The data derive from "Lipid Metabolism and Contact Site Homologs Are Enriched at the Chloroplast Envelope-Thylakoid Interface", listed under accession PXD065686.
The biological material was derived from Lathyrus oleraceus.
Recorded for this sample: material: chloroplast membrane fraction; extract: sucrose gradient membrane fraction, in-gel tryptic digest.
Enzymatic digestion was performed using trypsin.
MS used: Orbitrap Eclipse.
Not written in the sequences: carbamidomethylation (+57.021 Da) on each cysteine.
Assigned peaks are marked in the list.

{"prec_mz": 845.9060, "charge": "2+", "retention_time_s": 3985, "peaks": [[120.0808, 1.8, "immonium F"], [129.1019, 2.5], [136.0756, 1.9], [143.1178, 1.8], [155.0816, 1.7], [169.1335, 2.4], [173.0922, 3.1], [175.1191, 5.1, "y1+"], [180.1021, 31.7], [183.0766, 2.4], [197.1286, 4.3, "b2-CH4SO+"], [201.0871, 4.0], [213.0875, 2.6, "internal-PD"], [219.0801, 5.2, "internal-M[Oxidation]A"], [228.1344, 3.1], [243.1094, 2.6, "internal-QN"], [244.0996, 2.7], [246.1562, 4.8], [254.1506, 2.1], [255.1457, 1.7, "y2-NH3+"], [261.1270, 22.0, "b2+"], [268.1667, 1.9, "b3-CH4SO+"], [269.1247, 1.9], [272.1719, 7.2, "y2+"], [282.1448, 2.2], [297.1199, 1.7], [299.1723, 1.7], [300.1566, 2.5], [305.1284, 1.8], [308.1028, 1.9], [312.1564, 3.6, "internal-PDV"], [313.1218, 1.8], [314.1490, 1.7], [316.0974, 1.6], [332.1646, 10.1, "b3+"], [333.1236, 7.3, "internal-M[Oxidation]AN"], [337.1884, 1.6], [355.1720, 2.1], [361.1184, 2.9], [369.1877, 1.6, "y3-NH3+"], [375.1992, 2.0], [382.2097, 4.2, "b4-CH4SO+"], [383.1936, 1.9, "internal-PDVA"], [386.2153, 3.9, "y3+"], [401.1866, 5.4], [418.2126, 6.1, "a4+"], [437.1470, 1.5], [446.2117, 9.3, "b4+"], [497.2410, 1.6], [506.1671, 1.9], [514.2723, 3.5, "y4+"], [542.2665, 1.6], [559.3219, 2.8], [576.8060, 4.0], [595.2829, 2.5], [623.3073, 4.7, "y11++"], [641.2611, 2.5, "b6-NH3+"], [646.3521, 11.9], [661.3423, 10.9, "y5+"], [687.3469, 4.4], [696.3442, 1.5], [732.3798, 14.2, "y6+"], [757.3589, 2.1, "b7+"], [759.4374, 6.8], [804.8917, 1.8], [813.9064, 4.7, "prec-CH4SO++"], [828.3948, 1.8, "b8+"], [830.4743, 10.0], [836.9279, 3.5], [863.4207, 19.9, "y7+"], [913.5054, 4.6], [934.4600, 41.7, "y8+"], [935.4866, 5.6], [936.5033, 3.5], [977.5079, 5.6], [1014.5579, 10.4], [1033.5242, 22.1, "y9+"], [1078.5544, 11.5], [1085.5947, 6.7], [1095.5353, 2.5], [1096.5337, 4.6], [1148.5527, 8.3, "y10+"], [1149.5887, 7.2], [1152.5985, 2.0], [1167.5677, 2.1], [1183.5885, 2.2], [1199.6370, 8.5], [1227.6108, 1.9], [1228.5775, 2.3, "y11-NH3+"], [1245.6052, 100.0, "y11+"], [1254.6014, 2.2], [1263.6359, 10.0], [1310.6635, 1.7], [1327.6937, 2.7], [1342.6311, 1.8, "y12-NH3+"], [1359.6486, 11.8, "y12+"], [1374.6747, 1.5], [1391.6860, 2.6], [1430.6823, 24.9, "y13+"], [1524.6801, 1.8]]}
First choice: IM[Oxidation]ANPDVAMAFQNPR
Probability correct: 0.99
Close rivals: none close
Calculated mass: 1689.7967 Da
Error: +0.4 ppm
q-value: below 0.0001
Observed mass: 1689.797 Da
Another precursor seems to contribute: EAVQNATM[Oxidation]ALSLAEAR, 2+, precursor 845.93. Ions: b2+ 201.09, y2+ 246.16, b3+ 300.16, y3+ 375.20, y5+ 559.32, y6+ 646.35, y7+ 759.44, y8+ 830.47, y9+ 977.51, y10+ 1078.55, y11+ 1149.59, y12+ 1263.64